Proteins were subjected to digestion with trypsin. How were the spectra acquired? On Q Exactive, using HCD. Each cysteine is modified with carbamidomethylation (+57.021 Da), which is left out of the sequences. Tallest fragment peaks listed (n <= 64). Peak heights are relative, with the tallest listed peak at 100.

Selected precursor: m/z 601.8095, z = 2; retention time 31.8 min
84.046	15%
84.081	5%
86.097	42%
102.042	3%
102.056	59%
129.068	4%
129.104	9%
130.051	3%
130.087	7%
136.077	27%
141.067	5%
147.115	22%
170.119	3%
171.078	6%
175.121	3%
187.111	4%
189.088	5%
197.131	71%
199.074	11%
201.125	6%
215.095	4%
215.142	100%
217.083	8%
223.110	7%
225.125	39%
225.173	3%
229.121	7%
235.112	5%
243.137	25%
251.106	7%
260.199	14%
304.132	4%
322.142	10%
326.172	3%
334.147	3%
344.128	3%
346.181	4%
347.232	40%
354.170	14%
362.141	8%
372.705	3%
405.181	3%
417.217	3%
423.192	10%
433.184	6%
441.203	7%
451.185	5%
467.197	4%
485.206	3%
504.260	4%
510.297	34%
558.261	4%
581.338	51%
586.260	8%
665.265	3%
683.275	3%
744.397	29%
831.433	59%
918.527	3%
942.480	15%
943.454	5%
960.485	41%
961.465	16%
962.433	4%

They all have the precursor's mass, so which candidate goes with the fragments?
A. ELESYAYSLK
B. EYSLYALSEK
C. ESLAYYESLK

A

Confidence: confident
Peak identities: y1 147.12; y2 260.20; y3 347.23; y4 510.30; y5 581.34; y6 744.40; y6++ 372.71; y7 831.43; y8 960.49; b2 243.14; y1-H2O 129.10; y1-NH3 130.09; y8-NH3 943.45; b2-H2O 225.13; b3-H2O 354.17; b4-H2O 441.20; a1 102.06; a2 215.14; internal ES-CO 189.09; internal ES-H2O 199.07; internal SL 201.13; internal ES 217.08; internal SY-CO 223.11; internal YA 235.11; internal SY 251.11; internal SYA-H2O 304.13; internal SYA 322.14; internal ESYA 451.19; internal SYAY 485.21; immonium E-H2O 84.05; immonium K-NH3 84.08; immonium L/I 86.10; immonium Y 136.08